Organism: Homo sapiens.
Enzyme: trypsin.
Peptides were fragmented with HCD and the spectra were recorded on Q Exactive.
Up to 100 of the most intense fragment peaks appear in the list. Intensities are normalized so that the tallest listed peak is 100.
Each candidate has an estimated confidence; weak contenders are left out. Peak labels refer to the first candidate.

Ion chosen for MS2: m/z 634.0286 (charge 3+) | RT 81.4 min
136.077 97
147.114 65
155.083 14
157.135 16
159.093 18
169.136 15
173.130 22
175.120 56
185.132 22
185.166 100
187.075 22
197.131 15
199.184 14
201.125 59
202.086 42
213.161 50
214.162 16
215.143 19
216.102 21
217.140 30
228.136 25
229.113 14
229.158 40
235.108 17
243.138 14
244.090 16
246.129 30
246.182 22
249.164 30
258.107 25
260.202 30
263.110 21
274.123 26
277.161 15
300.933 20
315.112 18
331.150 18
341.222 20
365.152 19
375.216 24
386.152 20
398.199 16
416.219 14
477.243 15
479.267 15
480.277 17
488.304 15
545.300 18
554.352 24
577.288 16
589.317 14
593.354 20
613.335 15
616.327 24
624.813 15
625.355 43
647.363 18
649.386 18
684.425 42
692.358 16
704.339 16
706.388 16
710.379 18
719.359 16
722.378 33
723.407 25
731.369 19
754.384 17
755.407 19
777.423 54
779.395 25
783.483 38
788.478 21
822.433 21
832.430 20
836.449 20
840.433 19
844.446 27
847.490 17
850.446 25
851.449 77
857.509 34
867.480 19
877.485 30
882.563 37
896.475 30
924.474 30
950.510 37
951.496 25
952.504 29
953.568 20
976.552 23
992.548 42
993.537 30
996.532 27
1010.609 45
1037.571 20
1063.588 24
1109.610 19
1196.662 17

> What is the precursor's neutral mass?
Evaluating 3 × (m/z − 1.00728) gives 1899.064 Da.

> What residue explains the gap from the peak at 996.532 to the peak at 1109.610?
The difference is 113.078, which corresponds to leucine or isoleucine (L/I), residue mass 113.084.

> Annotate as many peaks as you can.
{"147.114": "y1", "246.182": "y2", "488.304": "y4", "625.355": "y5", "867.480": "y7", "996.532": "y8", "1109.610": "y9", "1196.662": "y10", "706.388": "y12(2+)", "844.446": "y14(2+)", "213.161": "b2", "877.485": "b15(2+)", "229.158": "y2-NH3", "185.166": "a2", "136.077": "immonium Y"}

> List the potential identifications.
IVYLTNSLELEHIEVK
Estimated confidence: 99%

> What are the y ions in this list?
y1, y2, y4, y5, y7, y8, y9, y10, y12 and y14.